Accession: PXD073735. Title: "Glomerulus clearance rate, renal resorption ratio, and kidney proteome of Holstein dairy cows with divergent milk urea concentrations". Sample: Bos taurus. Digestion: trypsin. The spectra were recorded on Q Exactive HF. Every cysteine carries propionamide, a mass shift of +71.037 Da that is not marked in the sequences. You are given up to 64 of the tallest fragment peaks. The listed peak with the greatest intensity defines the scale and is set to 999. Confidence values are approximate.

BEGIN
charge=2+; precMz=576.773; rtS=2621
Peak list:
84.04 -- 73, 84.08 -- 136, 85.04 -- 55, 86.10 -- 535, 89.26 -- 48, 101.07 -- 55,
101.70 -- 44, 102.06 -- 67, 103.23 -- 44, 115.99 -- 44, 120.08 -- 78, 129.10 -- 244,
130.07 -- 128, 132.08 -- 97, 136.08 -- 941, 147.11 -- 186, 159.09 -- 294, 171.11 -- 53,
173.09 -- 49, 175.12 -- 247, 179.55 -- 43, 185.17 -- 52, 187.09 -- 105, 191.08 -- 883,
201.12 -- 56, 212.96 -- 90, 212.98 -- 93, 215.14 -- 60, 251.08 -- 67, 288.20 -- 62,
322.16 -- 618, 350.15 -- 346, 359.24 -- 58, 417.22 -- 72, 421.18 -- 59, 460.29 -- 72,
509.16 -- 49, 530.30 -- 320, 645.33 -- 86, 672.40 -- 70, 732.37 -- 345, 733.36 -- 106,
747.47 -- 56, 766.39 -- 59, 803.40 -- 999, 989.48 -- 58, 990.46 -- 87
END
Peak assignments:
mz,ion
175.12,y1 +R
417.22,y3 +QN
530.30,y4 +L
645.33,y5 +D
732.37,y6 +S
803.40,y7 +A
989.48,y8 +W
350.15,b2 +YW
421.18,b3 +A
322.16,a2
84.04,immonium Q-NH3
86.10,immonium L/I
101.07,immonium Q
136.08,immonium Y
159.09,immonium W
Top candidate: YWASDLQNR [high, 99%]
Formula: C51H73N15O16
Monoisotopic mass: 1151.5360 Da
Bond coverage: 7 of 8
Protein: Long-chain specific acyl-CoA dehydrogenase, mitochondrial (ACADL, A0AAA9U0U6)